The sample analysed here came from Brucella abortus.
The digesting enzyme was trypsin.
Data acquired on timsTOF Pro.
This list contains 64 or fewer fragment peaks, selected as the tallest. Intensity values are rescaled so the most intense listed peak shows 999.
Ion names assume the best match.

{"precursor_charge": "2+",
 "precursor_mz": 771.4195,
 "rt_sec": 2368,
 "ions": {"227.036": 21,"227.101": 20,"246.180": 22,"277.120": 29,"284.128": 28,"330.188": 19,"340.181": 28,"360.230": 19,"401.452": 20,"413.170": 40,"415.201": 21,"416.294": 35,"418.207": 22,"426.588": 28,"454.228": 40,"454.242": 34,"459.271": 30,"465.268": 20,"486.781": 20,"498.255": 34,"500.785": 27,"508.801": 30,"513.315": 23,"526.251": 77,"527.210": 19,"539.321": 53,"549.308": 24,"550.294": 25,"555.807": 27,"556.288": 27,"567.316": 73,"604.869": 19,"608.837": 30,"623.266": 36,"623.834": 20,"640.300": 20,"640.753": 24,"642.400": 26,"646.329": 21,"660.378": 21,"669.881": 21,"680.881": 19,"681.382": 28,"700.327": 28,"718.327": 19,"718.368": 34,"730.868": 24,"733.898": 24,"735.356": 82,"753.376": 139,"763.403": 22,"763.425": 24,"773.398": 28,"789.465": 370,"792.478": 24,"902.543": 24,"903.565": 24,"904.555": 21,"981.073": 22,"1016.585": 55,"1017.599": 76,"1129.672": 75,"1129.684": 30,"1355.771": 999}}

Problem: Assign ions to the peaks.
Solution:
m/z 416.29: y3 +IKR
m/z 789.47: y6 +PEF
m/z 902.54: y7 +I
m/z 1016.59: y8 +N
m/z 508.80: y8++
m/z 1129.67: y9 +L
m/z 1355.77: y11 +PE
m/z 284.13: b3 +GEP
m/z 413.17: b4 +E
m/z 526.25: b5 +L
m/z 640.30: b6 +N
m/z 753.38: b7 +I
m/z 669.88: y11-NH3++
m/z 733.90: y12-H2O++
m/z 623.27: b6-NH3
m/z 735.36: b7-H2O
m/z 498.26: a5
m/z 227.10: EP internal
m/z 277.12: EF internal
m/z 454.23: PELN internal
m/z 567.32: PELNI internal

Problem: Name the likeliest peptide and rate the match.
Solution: GEPELNIPEFIKR (99%)

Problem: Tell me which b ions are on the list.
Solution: b3, b4, b5, b6 and b7.

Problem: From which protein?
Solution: ABC transporter, ATP-binding protein (BruAb1_0941, Q57DH9), residues 113 to 125.

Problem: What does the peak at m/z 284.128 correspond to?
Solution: Ion: b3. m/z: 284.128. Corresponds to the first 3 residues (GEP), charge 1+.